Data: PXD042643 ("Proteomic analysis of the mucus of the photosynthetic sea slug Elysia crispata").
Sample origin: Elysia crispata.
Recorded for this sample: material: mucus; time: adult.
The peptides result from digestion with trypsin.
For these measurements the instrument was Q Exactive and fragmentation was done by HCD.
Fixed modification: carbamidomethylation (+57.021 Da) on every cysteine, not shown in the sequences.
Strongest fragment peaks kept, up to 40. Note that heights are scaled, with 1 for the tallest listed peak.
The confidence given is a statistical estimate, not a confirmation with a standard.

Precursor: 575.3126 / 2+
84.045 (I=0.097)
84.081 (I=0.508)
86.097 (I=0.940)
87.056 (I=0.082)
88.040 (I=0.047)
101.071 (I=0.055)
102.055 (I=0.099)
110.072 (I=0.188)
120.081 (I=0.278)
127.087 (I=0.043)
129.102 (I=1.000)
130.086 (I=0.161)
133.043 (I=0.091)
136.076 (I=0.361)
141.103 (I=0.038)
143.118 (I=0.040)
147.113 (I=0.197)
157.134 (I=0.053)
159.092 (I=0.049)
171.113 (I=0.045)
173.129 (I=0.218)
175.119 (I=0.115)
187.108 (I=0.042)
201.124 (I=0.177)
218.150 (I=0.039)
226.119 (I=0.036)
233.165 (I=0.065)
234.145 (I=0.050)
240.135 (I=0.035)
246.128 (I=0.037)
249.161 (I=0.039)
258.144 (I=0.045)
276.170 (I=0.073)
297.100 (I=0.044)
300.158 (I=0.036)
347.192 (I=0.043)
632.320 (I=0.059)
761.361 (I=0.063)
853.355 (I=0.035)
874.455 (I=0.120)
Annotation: 84.045: E-H2O immonium; 84.081: K-NH3 immonium; 86.097: L/I immonium; 102.055: E immonium; 120.081: F immonium; 129.102: y1-H2O; 130.086: y1-NH3; 147.113: y1; 258.144: y2-H2O; 276.170: b2; 347.192: y3; 632.320: y6; 761.361: y7; 874.455: b8
Sequence: FKIEGVEAEK, near certain, 99%
Mods: none
Matched intensity: 64%
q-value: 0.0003